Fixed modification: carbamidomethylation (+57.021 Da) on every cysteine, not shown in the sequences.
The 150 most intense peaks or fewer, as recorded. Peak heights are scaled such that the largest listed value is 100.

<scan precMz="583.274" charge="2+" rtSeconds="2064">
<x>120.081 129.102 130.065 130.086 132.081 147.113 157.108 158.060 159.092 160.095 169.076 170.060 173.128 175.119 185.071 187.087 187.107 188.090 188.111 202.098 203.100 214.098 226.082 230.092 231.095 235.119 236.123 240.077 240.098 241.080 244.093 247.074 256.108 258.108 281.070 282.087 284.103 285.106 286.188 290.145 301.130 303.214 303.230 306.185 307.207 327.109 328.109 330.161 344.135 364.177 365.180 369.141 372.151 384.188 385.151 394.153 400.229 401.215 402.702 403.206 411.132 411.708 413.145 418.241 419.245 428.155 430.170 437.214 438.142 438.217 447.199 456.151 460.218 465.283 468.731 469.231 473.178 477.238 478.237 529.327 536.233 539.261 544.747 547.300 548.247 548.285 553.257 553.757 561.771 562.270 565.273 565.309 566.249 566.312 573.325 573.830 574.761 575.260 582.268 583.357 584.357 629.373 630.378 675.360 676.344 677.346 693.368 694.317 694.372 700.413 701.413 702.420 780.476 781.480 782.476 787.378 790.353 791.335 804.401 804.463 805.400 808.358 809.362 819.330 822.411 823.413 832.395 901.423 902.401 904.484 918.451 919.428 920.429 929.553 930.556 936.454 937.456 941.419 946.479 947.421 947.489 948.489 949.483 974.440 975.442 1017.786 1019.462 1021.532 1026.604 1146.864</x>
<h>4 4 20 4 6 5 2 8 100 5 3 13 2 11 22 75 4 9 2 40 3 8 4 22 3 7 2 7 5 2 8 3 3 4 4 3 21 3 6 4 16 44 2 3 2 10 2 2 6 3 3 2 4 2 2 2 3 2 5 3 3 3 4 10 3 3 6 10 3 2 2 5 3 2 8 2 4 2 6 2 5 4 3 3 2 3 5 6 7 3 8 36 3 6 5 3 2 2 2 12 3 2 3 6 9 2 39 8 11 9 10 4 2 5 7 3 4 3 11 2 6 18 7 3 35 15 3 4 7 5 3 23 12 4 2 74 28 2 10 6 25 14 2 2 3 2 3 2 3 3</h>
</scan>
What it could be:
  [Carbamyl]-WNEQFDRK 99%
Mods: carbamylation on the N-terminus
Calculated mass: 1164.5312 Da
Backbone bonds with an ion: 7 of 7
Observed mass: 1164.533 Da
Order not shown by the fragments: none
Fragment matches:
* 120.08 = imm. F
* 129.10 = y1-H2O
* 130.09 = y1-NH3
* 147.11 = y1
* 159.09 = imm. W
* 160.10 = imm. W isotope
* 202.10 = a1
* 203.10 = a1 isotope
* 226.08 = internal NE-H2O
* 230.09 = b1
* 231.10 = b1 isotope
* 240.10 = internal EQ-H2O
* 244.09 = internal NE
* 258.11 = internal EQ
* 286.19 = y2-NH3
* 303.21 = y2
* 327.11 = b2-NH3
* 328.11 = b2-NH3 isotope
* 344.14 = b2
* 372.15 = internal NEQ
* 400.23 = y3-H2O
* 401.22 = y3-NH3
* 402.70 = y6-H2O++
* 403.21 = y6-H2O++ isotope
* 411.71 = y6++
* 418.24 = y3
* 419.25 = y3 isotope
* 456.15 = b3-NH3
* 460.22 = y7-NH3++
* 468.73 = y7++
* 469.23 = y7++ isotope
* 473.18 = b3
* 547.30 = y4-H2O
* 548.29 = y4-NH3
* 565.31 = y4
* 566.31 = y4 isotope
* 574.76 = prec-NH3++
* 575.26 = prec-NH3++ isotope
* 675.36 = y5-H2O
* 676.34 = y5-NH3
* 677.35 = y5-NH3 isotope
* 693.37 = y5
* 694.37 = y5 isotope
* 804.40 = y6-H2O
* 805.40 = y6-H2O isotope
* 822.41 = y6
* 823.41 = y6 isotope
* 918.45 = y7-H2O
* 919.43 = y7-NH3
* 920.43 = y7-NH3 isotope
* 936.45 = y7
* 937.46 = y7 isotope

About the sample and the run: Species of origin: Homo sapiens. Conditions of this sample: clinical group: histologically normal; time: adult; material: monocytes; extract: basic reversed-phase peptide fractionation; method: basic reversed-phase fractionation, LTQ Orbitrap Elite; fraction: 20. Proteins were cut into peptides with trypsin. Fragmentation method: HCD.